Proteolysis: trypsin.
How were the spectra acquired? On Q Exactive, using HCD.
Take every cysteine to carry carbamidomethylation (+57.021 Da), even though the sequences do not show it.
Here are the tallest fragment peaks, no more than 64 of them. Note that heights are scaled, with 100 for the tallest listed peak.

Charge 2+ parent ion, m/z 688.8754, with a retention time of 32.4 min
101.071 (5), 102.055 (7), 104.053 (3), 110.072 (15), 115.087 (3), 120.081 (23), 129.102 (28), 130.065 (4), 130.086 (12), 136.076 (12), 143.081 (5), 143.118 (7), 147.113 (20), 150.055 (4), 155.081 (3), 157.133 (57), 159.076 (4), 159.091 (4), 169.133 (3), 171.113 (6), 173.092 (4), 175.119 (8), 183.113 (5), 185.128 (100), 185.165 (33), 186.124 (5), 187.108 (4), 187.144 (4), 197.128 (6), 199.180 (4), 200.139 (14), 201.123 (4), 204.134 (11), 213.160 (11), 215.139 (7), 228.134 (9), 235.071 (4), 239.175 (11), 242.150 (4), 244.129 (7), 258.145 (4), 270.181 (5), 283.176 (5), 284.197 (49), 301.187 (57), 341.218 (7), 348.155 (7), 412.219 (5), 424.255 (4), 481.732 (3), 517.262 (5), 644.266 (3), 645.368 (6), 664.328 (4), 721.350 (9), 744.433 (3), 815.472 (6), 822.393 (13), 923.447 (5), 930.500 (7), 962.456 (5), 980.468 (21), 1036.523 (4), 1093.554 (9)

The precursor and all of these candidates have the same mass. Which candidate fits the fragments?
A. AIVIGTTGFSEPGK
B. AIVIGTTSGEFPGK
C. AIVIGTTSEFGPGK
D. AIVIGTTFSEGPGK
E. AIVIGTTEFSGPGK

It's A: AIVIGTTGFSEPGK. Matched b and y ions stand at 12 for A, 10 for B, 10 for C, 10 for D and 10 for E.

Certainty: 0.99
Peak labels:
102.055	immonium E
120.081	immonium F
129.102	y1-H2O
130.086	y1-NH3
143.118	IG-CO internal
147.113	y1
155.081	PG internal
157.133	a2
159.076	GT internal
171.113	IG internal
185.128	b2
185.165	IV-CO internal
186.124	y2-H2O
187.108	y2-NH3
204.134	y2
213.160	IV internal
270.181	VIG internal
283.176	y3-H2O
284.197	b3
301.187	y3
412.219	y4-H2O
481.732	y10-H2O++
517.262	y5
664.328	y6
721.350	y7
822.393	y8
923.447	y9
962.456	y10-H2O
980.468	y10
1093.554	y11